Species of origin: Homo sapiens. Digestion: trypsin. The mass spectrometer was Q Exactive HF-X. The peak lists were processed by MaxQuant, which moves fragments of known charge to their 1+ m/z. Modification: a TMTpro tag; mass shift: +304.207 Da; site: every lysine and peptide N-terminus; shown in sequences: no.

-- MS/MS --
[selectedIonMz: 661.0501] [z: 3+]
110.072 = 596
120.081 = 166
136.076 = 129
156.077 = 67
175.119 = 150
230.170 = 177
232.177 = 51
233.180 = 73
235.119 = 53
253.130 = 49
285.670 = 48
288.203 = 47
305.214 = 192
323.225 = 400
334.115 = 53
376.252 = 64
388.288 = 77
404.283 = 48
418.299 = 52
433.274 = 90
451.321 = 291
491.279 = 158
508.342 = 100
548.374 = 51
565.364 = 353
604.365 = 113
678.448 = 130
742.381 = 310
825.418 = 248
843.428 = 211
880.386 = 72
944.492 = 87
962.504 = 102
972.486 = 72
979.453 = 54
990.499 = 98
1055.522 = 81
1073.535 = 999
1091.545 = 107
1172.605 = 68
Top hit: QHGDTFTVLLGGK
Conf.: secure, 99%
Alternative assignments: none close
PTMs: only the fixed ones
Molecular formula: C77[13C]14H147N19[15N]4O25
Theoretical neutral mass: 1980.1290 Da
Error: -0.2 ppm
Explained intensity: 66%
Bond coverage: 10 of 12
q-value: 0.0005
Source protein: Cytochrome P450 7B1 (CYP7B1, O75881)
Residues: 76-88
Order taken from the database: G3-D4, V8-L9
Peak labels:
| m/z | ion |
|---|---|
| 110.072 | imm. H |
| 120.081 | imm. F |
| 285.670 | b2^2+ |
| 305.214 | tag ion |
| 433.274 | b1 |
| 451.321 | y1 |
| 508.342 | y2 |
| 565.364 | y3 |
| 678.448 | y4 |
| 742.381 | b4 |
| 825.418 | b5-H2O |
| 843.428 | b5 |
| 962.504 | a6 |
| 972.486 | b6-H2O |
| 990.499 | b6 |
| 1073.535 | b7-H2O |
| 1091.545 | b7 |
| 1172.605 | b8-H2O |